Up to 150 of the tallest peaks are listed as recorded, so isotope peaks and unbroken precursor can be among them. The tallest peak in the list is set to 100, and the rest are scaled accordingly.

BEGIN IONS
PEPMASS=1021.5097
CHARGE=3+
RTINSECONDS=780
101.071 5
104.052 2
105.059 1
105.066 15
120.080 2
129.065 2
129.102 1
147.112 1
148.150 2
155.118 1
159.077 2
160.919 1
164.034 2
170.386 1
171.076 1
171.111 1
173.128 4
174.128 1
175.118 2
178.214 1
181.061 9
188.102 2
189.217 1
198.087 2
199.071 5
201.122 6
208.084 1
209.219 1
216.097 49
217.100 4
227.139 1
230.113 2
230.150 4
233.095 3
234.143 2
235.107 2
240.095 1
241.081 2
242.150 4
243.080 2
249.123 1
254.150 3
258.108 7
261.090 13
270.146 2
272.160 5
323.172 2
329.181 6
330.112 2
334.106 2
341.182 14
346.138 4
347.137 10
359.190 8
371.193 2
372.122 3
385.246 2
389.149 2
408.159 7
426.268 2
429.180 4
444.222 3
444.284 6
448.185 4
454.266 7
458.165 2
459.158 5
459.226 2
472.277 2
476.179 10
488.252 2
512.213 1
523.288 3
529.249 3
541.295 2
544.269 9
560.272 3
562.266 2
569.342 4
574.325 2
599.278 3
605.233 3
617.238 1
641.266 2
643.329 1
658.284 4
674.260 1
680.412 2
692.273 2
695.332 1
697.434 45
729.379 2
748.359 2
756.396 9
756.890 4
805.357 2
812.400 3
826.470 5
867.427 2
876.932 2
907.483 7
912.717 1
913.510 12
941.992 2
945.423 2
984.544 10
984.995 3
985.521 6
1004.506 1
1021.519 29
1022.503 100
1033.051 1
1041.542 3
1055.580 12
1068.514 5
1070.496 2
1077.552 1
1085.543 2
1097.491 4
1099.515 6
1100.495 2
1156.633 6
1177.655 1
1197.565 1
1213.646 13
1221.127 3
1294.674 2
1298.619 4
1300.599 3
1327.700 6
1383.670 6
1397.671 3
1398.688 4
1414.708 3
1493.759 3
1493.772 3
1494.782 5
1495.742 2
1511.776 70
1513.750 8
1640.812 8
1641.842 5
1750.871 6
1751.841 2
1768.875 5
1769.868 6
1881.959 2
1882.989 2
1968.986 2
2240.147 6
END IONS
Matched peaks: 147.112 [y1], 234.143 [y2], 444.284 [y4], 697.434 [y6], 826.470 [y7], 913.510 [y8], 984.544 [y9], 1055.580 [y10], 1156.633 [y11], 1213.646 [y12], 1327.700 [y13], 1414.708 [y14], 1511.776 [y15], 756.396 [y15(2+)], 1640.812 [y16], 1768.875 [y17], 1881.959 [y18], 1968.986 [y19], 984.995 [y19(2+)], 1041.542 [y20(2+)], 2240.147 [y22], 216.097 [b2], 347.137 [b3], 476.179 [b4], 129.102 [y1-18], 426.268 [y4-18], 680.412 [y6-17], 1493.772 [y15-18], 812.400 [y16-17(2+)], 1750.871 [y17-18], 1751.841 [y17-17], 198.087 [b2-18], 199.071 [b2-17], 330.112 [b3-17], 458.165 [b4-18], 459.158 [b4-17], 605.233 [b5-18], 692.273 [b6-18], 805.357 [b7-18], 188.102 [a2], 448.185 [a4], 159.077 [internal-SA], 173.128 [internal-SI-28], 201.122 [internal-SI], 230.113 [internal-GTA], 233.095 [internal-ME-28], 235.107 [internal-FS], 240.095 [internal-QE-18], 242.150 [internal-IQ], 243.080 [internal-ME-18], 254.150 [internal-ISA-18], 258.108 [internal-QE], 261.090 [internal-ME], 272.160 [internal-ISA], 329.181 [internal-SIQ], 359.190 [internal-SISA], 371.193 [internal-IQE], 385.246 [internal-ISAL], 389.149 [internal-QME], 408.159 [internal-MEF], 101.071 [immonium Q], 104.052 [immonium M], 120.080 [immonium F], 217.100 [b2+i], 1494.782 [y15-18+i], 1769.868 [y17+i]
Candidates, best first:
1. SQMEFSISALSIQEPSNGTAASEPRPLSK | firm
Modifications: none
Elemental formula: C130H212N36O47S
Monoisotopic mass: 3061.5026 Da
Intensity explained: 55%
Bonds covered: 22 of 28
Measured neutral mass: 3061.507 Da
Stretches of unproven order: S1-Q2, F5-I7, S8-A9, P24-R25, P26-L27

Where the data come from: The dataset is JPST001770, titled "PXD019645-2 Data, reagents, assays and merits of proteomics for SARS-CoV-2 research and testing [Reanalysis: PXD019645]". The proteins were cleaved with trypsin. Analysis was carried out on Orbitrap Fusion Lumos.